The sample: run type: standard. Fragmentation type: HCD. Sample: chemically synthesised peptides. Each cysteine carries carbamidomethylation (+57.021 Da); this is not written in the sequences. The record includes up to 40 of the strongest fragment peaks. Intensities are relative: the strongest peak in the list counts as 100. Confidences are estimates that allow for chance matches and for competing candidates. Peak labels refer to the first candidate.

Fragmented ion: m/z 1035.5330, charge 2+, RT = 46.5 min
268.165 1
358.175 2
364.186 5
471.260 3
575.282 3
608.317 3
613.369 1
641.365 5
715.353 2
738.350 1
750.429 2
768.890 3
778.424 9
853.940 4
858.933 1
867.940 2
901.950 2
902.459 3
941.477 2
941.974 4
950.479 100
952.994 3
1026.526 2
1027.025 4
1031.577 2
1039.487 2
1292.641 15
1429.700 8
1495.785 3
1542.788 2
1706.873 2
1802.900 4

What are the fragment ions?
950.48 = y16(2+); 1292.64 = y11; 778.42 = b7; 1429.70 = y12; 641.37 = b6; 364.19 = y3; 853.94 = b15(2+); 1802.90 = y15; 1027.03 = precursor-NH3(2+); 941.97 = y16-NH3(2+); 575.28 = y5; 902.46 = y15(2+)+i; 952.99 = b17(2+); 608.32 = int. PPYLH; 471.26 = int. LPPY; 1495.79 = b13; 901.95 = y15(2+); 1706.87 = b15; 1039.49 = y9; 1026.53 = precursor-H2O(2+); 941.48 = y16-H2O(2+); 1031.58 = b9; 750.43 = a7; 358.18 = int. PPY; 1542.79 = y13; 715.35 = y12(2+); 613.37 = a6; 268.17 = b3; 738.35 = y6

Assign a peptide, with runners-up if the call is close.
GLPPYLHPRPGFYPNPTF (high)

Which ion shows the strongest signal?
m/z 950.479: y16(2+), the last 16 residues (PPYLHPRPGFYPNPTF), charge 2+.